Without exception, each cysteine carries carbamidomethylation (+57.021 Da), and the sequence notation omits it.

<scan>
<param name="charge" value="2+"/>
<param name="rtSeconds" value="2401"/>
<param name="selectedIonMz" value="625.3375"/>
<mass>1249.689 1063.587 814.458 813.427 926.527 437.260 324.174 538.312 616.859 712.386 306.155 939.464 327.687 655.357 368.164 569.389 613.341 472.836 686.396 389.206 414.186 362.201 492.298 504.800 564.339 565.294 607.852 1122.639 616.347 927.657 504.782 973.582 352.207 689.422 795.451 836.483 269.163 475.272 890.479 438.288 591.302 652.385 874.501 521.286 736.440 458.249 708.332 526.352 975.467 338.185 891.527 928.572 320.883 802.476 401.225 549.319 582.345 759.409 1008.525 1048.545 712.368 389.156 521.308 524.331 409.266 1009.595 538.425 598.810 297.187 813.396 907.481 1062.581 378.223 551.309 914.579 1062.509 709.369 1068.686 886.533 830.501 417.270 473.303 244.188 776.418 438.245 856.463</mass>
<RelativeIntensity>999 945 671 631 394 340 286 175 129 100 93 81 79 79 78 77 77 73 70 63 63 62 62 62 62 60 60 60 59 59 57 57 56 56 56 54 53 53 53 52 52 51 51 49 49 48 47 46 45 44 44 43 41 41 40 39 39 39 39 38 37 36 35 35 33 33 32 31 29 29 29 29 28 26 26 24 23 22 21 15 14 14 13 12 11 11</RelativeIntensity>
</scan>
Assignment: SVHLTGYFLGR
Confidence: almost certain, 99%
Modifications: none
Elemental formula: C58H88N16O15
Calculated mass: 1248.6615 Da
Bonds covered: 6 of 10
Precursor neutral mass: 1248.660 Da
Residues whose order the peaks leave open: S1-V2, F8-R11
Annotation: b3-H2O (306.155), b3 (324.174), GYF internal (368.164), b4 (437.260), y4-NH3 (475.272), y4 (492.298), b5 (538.312), prec-H2O 2+ (616.347), y5 (655.357), y6 (712.386), y7 (813.427), y8 (926.527), y9 (1063.587), prec (1249.689)

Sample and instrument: The biological source of the sample is Arabidopsis thaliana. The study seeks proteins that interact with the kinase BSK1 in Arabidopsis. Recorded for this sample: material: seedlings; time: 10 days; extract: anti-GFP immunoprecipitation. Digestion of the proteins employed trypsin. For these measurements the instrument was timsTOF Pro and fragmentation was done by CID.